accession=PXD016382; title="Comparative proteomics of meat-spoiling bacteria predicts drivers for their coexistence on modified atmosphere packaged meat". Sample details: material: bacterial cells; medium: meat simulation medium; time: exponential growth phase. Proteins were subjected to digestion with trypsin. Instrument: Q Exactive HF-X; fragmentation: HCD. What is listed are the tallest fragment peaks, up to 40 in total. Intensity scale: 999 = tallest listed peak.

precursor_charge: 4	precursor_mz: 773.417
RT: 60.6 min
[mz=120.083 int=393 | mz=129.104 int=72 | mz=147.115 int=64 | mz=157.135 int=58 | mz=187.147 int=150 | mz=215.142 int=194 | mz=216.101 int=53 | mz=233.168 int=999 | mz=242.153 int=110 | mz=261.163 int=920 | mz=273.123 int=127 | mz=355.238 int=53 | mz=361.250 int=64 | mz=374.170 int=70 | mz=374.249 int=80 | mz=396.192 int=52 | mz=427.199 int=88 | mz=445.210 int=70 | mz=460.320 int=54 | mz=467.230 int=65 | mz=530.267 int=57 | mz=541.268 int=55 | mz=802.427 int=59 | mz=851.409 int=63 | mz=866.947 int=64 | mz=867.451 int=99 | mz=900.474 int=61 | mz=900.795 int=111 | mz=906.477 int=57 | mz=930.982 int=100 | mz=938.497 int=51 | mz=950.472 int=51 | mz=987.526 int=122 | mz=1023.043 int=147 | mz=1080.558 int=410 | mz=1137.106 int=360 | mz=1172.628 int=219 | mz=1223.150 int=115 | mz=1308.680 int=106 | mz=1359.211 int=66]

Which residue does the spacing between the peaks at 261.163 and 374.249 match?
Here the gap is 113.086, a match for leucine or isoleucine (L/I) with its residue mass of 113.084.

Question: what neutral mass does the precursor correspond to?
Applying (m/z − 1.00728) × 4 yields 3089.639 Da.

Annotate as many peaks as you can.
147.115: y1 +K, 361.250: y3 +LT, 460.320: y4 +V, 802.427: y13++, 866.947: y14++ +E, 930.982: y15++ +Q, 987.526: y16++ +L, 1023.043: y17++ +A, 1080.558: y18++ +D, 1137.106: y19++ +I, 1172.628: y20++ +A, 1223.150: y21++ +T, 1308.680: y23++ +GN, 1359.211: y24++ +T, 906.477: y24+++, 261.163: b2 +IF, 374.249: b3 +I, 129.104: y1-H2O, 233.168: a2, 187.147: int IT-CO, 215.142: int IT, 216.101: int NT, 242.153: int LQ, 273.123: int TGN, 374.170: int TGNT, 120.083: imm. F, 867.451: y14++ 13C

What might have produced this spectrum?
IFITGNTAIDALQETVKEEYQHEVLTK
Conf.: firm
Next best: none

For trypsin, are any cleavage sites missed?
Cleavage was missed after K17, for a total of 1.

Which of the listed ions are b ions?
b2 and b3.

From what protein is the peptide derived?
UDP-N-acetylglucosamine 2-epimerase (non-hydrolyzing) (wecB, A0AAW9K2E1, Carnobacterium maltaromaticum), residues 170 to 196.

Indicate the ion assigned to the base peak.
m/z: 233.168 | Ion: a2 | Description: the first 2 residues (IF), charge 1+, minus CO